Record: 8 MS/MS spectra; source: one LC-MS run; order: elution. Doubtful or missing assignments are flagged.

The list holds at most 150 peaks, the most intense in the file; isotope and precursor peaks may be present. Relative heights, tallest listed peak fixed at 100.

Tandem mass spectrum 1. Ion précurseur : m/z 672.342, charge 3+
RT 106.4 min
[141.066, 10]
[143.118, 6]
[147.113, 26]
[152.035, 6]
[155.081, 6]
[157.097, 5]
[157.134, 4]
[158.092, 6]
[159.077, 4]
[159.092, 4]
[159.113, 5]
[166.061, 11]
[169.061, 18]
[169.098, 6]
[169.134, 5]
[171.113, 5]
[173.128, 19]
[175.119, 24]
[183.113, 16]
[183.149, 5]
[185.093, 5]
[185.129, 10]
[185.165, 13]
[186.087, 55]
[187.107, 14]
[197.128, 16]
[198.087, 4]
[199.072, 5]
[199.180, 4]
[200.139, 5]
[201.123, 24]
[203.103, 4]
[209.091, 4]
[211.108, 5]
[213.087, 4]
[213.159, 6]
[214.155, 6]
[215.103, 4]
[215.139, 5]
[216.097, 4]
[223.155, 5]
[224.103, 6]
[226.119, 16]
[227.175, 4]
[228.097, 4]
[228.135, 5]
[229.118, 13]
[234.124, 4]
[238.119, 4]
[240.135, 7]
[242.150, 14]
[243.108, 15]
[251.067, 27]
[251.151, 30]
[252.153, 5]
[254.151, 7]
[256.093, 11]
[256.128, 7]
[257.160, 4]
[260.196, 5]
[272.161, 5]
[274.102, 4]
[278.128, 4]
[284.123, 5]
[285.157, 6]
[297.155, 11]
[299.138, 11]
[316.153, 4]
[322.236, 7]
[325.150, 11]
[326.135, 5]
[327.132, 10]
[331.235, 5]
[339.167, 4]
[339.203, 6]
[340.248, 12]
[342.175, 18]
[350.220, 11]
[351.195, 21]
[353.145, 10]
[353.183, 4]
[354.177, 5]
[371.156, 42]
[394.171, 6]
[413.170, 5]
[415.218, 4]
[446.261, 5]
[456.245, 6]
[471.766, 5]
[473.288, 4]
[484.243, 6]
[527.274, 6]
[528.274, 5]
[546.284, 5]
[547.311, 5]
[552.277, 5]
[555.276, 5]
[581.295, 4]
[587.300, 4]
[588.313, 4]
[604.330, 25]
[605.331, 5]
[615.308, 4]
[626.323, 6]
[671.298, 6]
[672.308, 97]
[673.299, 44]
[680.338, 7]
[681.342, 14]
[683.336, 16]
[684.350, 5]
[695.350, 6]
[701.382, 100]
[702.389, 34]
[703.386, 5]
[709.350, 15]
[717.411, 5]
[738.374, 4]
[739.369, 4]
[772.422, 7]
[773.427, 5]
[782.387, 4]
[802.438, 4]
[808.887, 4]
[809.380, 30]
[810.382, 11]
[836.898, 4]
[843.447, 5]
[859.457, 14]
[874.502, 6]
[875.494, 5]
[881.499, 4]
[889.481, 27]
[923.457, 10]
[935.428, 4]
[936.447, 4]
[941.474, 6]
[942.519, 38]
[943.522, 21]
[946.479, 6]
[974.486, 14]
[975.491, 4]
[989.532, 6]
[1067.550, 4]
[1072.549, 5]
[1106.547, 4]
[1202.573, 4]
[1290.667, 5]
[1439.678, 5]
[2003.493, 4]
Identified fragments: y1 +K (147.113), y3 +LA (331.235), y4 +D (446.261), y5 +T (547.311), y6 +G (604.330), y7 +P (701.382), y7++ (351.195), y8 +A (772.422), y9 +S (859.457), y10 +D (974.486), y12 +EV (1202.573), b2 +GQ (186.087), b3 +V (285.157), b4 +G (342.175), b7 +GQV (626.323), b10 +SVE (941.474), y2-H2O (200.139), y2-NH3 (201.123), y6-NH3 (587.300), y7-NH3 (684.350), b2-NH3 (169.061), b4-NH3 (325.150), b8-H2O (695.350), b10-H2O (923.457), a2 (158.092), a3 (257.160), int. APG (226.119), int. SAP-H2O (238.119), int. GGQ (243.108), int. DSA-H2O (256.093), int. SAP (256.128), int. DSA (274.102), int. SVE (316.153), int. DSAP (371.156), int. VSVE (415.218), int. PGTDL (484.243), int. PGTDLA (555.276), y6 13C (605.331), y7 13C (702.389), y7 13C2 (703.386), y8 13C (773.427), y10 13C (975.491)
Likeliest peptide: GQVGGQVSVEVDSAPGTDLAK via the M+1 peak
Confidence in the match: strong, 90%

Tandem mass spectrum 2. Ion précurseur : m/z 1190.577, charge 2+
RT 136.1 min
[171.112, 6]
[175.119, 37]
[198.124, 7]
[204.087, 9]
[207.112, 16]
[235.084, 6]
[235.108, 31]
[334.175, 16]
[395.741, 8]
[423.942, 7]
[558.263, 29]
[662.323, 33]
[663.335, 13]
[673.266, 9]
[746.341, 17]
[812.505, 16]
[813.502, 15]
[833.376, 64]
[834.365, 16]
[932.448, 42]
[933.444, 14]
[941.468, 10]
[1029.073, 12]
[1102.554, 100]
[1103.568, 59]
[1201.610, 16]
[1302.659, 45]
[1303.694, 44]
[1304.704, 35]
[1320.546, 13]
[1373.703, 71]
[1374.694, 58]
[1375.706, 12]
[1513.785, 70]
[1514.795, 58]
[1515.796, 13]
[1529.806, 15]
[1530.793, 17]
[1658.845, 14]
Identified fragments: y1 +R (175.119), y6 (558.263), y8 +ST (746.341), y9 +S (833.376), y10 +V (932.448), y12 +GL (1102.554), y13 +V (1201.610), y14 +T (1302.659), y15 +A (1373.703), y17 +GV (1529.806), y18 +E (1658.845), b2 +SF (235.108), b3 +V (334.175), a2 (207.112), int. VA (171.112), y10 13C (933.444)
Likeliest peptide: SFVASNDEGVATVGLVSSTGPGGDR via the M+1 peak
Confidence in the match: strong, 90%

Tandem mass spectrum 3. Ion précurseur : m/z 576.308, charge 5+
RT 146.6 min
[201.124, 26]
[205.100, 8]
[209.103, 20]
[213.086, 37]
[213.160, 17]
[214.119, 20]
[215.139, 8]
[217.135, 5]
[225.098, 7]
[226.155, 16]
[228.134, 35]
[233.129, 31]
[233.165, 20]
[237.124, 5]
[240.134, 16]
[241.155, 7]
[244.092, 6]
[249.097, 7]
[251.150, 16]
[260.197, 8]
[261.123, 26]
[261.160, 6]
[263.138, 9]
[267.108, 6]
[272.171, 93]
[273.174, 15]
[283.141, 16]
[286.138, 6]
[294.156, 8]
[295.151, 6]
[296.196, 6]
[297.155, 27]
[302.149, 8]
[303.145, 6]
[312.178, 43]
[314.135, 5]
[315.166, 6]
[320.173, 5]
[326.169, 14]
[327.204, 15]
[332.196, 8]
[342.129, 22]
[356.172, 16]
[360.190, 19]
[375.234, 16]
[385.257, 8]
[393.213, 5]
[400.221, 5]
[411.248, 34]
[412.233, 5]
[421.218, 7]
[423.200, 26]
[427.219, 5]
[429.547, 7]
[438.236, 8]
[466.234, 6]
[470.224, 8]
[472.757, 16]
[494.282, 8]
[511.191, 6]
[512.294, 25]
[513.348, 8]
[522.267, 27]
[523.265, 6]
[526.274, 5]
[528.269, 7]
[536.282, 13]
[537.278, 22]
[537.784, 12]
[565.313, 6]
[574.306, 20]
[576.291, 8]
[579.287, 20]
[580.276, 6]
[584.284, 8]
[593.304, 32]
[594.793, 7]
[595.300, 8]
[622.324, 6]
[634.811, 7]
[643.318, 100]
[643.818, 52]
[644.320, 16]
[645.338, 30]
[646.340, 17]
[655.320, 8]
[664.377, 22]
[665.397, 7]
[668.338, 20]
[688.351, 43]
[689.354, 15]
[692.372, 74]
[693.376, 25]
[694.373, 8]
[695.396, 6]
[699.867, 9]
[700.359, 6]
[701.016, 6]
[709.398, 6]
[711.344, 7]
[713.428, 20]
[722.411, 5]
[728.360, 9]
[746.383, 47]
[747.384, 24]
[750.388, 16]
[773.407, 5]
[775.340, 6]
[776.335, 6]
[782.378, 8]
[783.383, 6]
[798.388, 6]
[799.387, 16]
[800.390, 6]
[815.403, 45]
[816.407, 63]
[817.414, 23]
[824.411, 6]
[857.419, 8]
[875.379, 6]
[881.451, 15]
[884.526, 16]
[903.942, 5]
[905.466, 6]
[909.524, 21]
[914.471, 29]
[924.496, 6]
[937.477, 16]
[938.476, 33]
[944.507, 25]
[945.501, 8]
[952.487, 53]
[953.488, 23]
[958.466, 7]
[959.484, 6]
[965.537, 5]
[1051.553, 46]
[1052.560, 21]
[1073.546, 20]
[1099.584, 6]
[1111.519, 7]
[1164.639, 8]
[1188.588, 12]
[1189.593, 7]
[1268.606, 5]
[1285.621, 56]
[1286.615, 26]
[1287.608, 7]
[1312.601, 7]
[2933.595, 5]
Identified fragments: y2 +HR (312.178), y3 +V (411.248), y4 +Y (574.306), y5 +N (688.351), y6 +Q (816.407), y7 +K (944.507), y7++ (472.757), y8 +E (1073.546), y8++ (537.278), y9 +D (1188.588), y9++ (594.793), y10 +P (1285.621), y10++ (643.318), y11++ +L (699.867), y12++ +T (750.388), b3 +GID (286.138), b5 +IH (536.282), b6 +G (593.304), b6++ (297.155), b7 +V (692.372), b9 +PY (952.487), b10 +V (1051.553), b11 +I (1164.639), y2-NH3 (295.151), y6-NH3 (799.387), y8-H2O++ (528.269), y10-NH3 (1268.606), y10-NH3++ (634.811), a6 (565.313), a7 (664.377), a9 (924.496), int. HGV (294.156), int. NVT (315.166), int. LPD (326.169), int. VIN (327.204), int. PDE (342.129), int. VPY (360.190), int. DIHG (423.200), int. TLPD (427.219), int. PDEK (470.224), y8++ 13C (537.784), y9++ 13C (595.300), y10++ 13C (643.818), y10++ 13C2 (644.320), y5 13C (689.354), b7 13C (693.376), b7 13C2 (694.373), y6-NH3 13C (800.390), y6 13C (817.414), b9 13C (953.488), b10 13C (1052.560), y9 13C (1189.593), y10 13C (1286.615), y10 13C2 (1287.608)
Likeliest peptide: GIDIHGVPYVINVTLPDEKQNYVHR via the M+1 peak
Confidence in the match: strong, 85%

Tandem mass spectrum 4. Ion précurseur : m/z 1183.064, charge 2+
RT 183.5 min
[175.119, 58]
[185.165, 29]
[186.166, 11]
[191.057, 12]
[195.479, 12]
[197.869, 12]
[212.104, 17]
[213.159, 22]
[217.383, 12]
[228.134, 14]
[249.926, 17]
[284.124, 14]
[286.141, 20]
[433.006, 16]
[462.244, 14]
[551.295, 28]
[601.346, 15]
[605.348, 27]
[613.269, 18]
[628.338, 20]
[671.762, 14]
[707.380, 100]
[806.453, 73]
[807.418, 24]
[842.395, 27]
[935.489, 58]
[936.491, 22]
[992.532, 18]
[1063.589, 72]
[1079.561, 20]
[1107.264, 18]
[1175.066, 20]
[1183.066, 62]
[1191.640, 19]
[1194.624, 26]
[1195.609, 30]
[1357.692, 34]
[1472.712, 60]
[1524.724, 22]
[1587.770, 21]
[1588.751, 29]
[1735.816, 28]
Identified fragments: y1 +R (175.119), y5 (551.295), y7 +GV (707.380), y8 +V (806.453), y9 +E (935.489), y10 +K (1063.589), y11 +M (1194.624), y12 +Y (1357.692), y13 +D (1472.712), y14 +D (1587.770), b2 +LV (213.159), a2 (185.165), int. EVG (286.141), y9 13C (936.491)
Likeliest peptide: LVSSENFDDYMKEVGVGFATR via the M+1 peak
Confidence in the match: strong, 90%

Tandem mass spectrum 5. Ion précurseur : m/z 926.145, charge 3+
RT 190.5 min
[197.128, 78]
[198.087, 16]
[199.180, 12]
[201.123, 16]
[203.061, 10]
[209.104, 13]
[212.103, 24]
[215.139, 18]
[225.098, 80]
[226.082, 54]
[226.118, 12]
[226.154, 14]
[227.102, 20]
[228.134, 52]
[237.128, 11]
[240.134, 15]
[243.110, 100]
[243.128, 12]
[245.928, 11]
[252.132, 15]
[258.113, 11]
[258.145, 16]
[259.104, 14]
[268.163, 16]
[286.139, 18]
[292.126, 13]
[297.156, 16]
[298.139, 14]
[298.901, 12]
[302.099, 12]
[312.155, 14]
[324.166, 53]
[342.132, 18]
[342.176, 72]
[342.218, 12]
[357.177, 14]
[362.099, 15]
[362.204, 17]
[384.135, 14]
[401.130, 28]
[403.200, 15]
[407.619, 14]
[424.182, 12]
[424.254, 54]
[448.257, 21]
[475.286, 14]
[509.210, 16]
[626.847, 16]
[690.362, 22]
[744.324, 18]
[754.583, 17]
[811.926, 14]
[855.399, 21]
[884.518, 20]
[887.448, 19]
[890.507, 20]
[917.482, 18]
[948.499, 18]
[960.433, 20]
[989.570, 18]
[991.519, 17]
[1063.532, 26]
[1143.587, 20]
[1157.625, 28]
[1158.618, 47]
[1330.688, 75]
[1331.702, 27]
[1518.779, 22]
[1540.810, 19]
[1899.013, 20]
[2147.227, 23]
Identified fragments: y3 +QSK (362.204), y4 +L (475.286), y7 +KTW (890.507), y8 +V (989.570), y11 +PED (1330.688), y13 +ST (1518.779), b2 +QN (243.110), b3 +V (342.176), b2-H2O (225.098), b2-NH3 (226.082), b3-H2O (324.166), int. STP (286.139), int. PVIN (424.254), y11 13C (1331.702)
Likeliest peptide: QNVPVINITYDSTPEDVKTWLQSK via the M+1 peak
Confidence in the match: moderate, 75%
Alternative assignments: QNVPVIN(+0.98)ITYDSTPEDVKTWLQSK, very weak, 15%

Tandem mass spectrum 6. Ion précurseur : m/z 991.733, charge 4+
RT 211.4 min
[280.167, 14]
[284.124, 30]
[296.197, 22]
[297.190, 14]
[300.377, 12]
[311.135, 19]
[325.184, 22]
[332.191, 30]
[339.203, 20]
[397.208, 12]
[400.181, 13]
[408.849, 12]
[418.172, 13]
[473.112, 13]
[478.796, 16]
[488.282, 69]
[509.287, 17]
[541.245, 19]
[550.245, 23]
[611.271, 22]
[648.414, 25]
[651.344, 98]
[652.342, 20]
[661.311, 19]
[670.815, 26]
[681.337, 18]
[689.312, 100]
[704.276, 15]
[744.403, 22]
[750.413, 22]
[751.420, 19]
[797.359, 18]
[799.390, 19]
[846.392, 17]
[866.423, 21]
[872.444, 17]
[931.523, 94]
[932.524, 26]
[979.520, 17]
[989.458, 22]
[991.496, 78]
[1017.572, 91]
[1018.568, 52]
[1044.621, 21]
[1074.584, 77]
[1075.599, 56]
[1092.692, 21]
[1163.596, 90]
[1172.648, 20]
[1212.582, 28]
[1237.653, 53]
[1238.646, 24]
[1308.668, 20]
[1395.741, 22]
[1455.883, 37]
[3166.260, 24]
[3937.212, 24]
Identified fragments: y3 +ANK (332.191), y5 +GV (488.282), y6 +Y (651.344), y7 +V (750.413), y10 +PGL (1017.572), y10++ (509.287), y11 +G (1074.584), y12 +Y (1237.653), b6 (689.312), b10++ (550.245), b11 +L (1212.582), b12++ +Q (670.815), b10-H2O++ (541.245), a6 (661.311), int. FY (311.135), int. GPGL (325.184), int. PLQ (339.203), y6 13C (652.342), y7 13C (751.420), y10 13C (1018.568), y12 13C (1238.646)
Likeliest peptide: YMGSHIPESPLQFYVNYPNSGSVSAYGPGLVYGVANK via the M+1 peak
Confidence in the match: moderate, 80%

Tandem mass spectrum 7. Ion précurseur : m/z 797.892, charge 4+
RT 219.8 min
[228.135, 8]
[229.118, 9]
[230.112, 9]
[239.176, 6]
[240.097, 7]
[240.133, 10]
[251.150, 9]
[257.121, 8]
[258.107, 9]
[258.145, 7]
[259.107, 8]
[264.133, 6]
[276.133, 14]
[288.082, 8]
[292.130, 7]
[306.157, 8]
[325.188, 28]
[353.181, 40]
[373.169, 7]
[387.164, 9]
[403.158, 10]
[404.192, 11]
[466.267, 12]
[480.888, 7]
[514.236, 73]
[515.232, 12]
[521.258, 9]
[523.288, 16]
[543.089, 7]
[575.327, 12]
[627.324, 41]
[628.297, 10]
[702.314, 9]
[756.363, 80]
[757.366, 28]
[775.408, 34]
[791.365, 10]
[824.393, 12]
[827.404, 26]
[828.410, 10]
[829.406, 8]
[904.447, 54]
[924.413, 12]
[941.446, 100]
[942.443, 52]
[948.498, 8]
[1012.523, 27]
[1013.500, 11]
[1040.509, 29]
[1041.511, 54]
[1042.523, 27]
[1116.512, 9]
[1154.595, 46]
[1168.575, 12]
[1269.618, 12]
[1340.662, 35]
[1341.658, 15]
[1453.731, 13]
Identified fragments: y4 (575.327), y6 +AE (775.408), y7 +E (904.447), y8 +H (1041.511), y8++ (521.258), y9 +L (1154.595), y10 +D (1269.618), y11 +A (1340.662), y12 +L (1453.731), b4 (514.236), b5 +L (627.324), b6 +E (756.363), b7 +A (827.404), b8 +N (941.446), b9 +V (1040.509), b10 +Q (1168.575), b8-NH3 (924.413), a9 (1012.523), int. VQ (228.135), int. DL (229.118), int. LH (251.150), int. QY-CO (264.133), int. QF (276.133), int. QY (292.130), int. QFQ (404.192), b6 13C (757.366), b7 13C (828.410), b7 13C2 (829.406), b8 13C (942.443), y8 13C (1042.523), y11 13C (1341.658)
Likeliest peptide: RQNDLEANVQFQQYLADLHEAETWIR via the M+1 peak
Confidence in the match: very weak, 35%
Alternative assignments: RQNDLEANVQFQ(+0.98)QYLADLHEAETWIR, very weak, 30%; RQNDLEANVQFQQ(+0.98)YLADLHEAETWIR, very weak, 20%

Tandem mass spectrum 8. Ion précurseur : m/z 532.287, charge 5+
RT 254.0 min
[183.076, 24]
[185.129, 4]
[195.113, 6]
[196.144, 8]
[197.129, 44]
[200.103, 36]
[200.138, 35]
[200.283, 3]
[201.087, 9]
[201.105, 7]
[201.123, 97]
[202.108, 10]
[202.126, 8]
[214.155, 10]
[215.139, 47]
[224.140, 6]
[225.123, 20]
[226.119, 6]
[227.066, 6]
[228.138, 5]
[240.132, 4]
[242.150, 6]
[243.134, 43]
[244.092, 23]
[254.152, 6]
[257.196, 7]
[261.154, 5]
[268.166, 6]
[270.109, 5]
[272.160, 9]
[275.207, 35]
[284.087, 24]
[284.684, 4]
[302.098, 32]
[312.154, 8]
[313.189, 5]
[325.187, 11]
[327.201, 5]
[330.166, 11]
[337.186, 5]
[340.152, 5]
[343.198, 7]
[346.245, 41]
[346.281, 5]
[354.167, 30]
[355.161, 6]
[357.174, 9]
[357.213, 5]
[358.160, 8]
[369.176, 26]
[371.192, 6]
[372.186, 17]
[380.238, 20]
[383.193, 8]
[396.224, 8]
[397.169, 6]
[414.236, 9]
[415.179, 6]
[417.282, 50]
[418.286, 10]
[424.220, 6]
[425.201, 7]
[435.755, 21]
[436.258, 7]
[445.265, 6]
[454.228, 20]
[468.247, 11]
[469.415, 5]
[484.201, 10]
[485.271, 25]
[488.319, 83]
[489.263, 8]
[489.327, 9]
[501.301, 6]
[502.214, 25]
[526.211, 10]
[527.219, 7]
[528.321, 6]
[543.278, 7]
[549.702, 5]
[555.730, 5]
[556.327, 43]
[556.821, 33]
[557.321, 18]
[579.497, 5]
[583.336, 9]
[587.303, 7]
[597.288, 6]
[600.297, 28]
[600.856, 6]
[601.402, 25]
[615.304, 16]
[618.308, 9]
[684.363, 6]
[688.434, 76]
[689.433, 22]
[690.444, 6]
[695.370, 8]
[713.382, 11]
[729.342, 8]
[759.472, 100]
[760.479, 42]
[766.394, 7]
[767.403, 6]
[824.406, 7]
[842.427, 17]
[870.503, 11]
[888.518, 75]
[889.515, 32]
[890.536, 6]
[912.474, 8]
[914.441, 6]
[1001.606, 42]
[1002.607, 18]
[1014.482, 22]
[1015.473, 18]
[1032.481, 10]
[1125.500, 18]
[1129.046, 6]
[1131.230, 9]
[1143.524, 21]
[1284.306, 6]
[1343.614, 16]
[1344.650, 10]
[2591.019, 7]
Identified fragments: y2 +KK (275.207), y3 +A (346.245), y4 +A (417.282), y5 +A (488.319), y6 +L (601.402), y7 +S (688.434), y8 +A (759.472), y8++ (380.238), y9 +E (888.518), y10 +L (1001.606), y10++ (501.301), y12++ +AQ (600.856), b2 +SL (201.123), b3 +E (330.166), b5 +GD (502.214), b6 +L (615.304), y2-H2O (257.196), y9-H2O (870.503), y9-H2O++ (435.755), y11-H2O++ (556.327), y11-NH3++ (556.821), b3-H2O (312.154), b4-H2O (369.176), b5-H2O (484.201), b6-H2O (597.288), a6 (587.303), int. EA-H2O (183.076), int. IA (185.129), int. AQ (200.103), int. AK (200.138), int. EA (201.087), int. QI-CO (214.155), int. LE-CO (215.139), int. LE-H2O (225.123), int. QI (242.150), int. LE (243.134), int. DQ (244.092), int. ASL-H2O (254.152), int. ASL (272.160), int. EGD-H2O (284.087), int. EGD (302.098), int. QIA (313.189), int. LAAA (327.201), int. DLE-H2O (340.152), int. ASLA (343.198), int. DQI (357.174), int. DLK (357.213), int. DLE (358.160), int. QLE (371.192), int. KDQ (372.186), int. LEGD (415.179), int. LKDQ (485.271), b2 13C (202.126), y4 13C (418.286), y9-H2O++ 13C (436.258), y5 13C (489.327), y11-NH3++ 13C (557.321), y7 13C (689.433), y8 13C (760.479), y9 13C (889.515), y10 13C (1002.607)
Likeliest peptide: SLEGDLEDLKDQIAQLEASLAAAKK via the M+1 peak
Confidence in the match: strong, 90%

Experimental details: This one is from Homo sapiens. Peptides were generated by digestion with trypsin. Fragmentation method: HCD.